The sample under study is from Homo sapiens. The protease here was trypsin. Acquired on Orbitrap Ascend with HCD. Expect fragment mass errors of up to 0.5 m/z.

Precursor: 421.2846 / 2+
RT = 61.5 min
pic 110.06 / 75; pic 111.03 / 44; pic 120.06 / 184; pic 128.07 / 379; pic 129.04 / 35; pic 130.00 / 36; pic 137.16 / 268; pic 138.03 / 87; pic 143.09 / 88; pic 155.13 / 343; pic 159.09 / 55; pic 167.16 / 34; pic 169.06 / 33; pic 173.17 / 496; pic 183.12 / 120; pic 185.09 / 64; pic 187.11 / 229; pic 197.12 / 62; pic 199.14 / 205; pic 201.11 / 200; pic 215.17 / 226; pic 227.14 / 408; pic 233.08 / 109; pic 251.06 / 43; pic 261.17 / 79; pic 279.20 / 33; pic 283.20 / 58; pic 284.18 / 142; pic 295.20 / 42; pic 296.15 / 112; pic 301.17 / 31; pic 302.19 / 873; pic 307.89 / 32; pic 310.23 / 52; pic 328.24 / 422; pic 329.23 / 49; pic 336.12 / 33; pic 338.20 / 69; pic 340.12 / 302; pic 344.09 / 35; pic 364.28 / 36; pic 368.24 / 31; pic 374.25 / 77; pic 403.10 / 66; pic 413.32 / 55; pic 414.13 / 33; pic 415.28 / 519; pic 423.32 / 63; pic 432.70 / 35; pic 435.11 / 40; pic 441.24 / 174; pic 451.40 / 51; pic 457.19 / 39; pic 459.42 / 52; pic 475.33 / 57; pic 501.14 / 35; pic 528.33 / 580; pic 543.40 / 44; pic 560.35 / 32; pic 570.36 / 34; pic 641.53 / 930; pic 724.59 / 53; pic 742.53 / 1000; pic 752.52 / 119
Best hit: VTLIIFK[Label:13C(6)15N(2)] (prob. 90%); else VTLLLFK[Label:13C(6)15N(2)] (prob. 5%)
Modifications: a heavy SILAC label on K7
Molecular formula: C36[13C]6H72N6[15N]2O9
Bonds covered: 6 of 6
Order not shown by the fragments: none
Annotation under the best match: 120.06 [imm F], 137.16 [y1-H2O], 155.13 [y1], 173.17 [a2], 183.12 [b2-H2O], 201.11 [b2], 284.18 [y2-H2O], 296.15 [b3-H2O], 302.19 [y2], 415.28 [y3], 528.33 [y4], 641.53 [y5], 742.53 [y6]